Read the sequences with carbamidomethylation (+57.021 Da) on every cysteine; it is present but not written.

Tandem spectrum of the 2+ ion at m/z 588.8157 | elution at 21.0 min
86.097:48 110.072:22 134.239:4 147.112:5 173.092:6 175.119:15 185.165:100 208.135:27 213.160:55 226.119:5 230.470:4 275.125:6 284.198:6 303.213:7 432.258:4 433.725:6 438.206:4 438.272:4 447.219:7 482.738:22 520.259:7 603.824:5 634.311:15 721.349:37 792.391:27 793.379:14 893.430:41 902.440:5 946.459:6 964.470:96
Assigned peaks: 86.097: imm(L/I), 173.092: int AT, 175.119: y(1), 185.165: a(2), 213.160: b(2), 284.198: b(3), 303.213: y(2), 432.258: y(3), 438.272: b(5)-H2O, 447.219: y(8)²⁺, 482.738: y(9)²⁺, 634.311: y(5), 721.349: y(6), 792.391: y(7), 893.430: y(8), 946.459: y(9)-H2O, 964.470: y(9)
Candidate sequences:
1. VIATASSDEKR - almost certain
Modified residues: none; Chemical formula: C48H85N15O19; Backbone bonds with an ion: 8 of 10; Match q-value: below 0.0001; Taxon: Amycolatopsis mediterranei; Residues whose order the peaks leave open: V1-I2, S7-D8

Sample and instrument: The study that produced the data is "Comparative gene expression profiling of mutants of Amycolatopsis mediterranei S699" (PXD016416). The sample derives from Amycolatopsis mediterranei S699. Sample details: material: cells. The protein sample was treated with trypsin for digestion. Instrument = Q Exactive.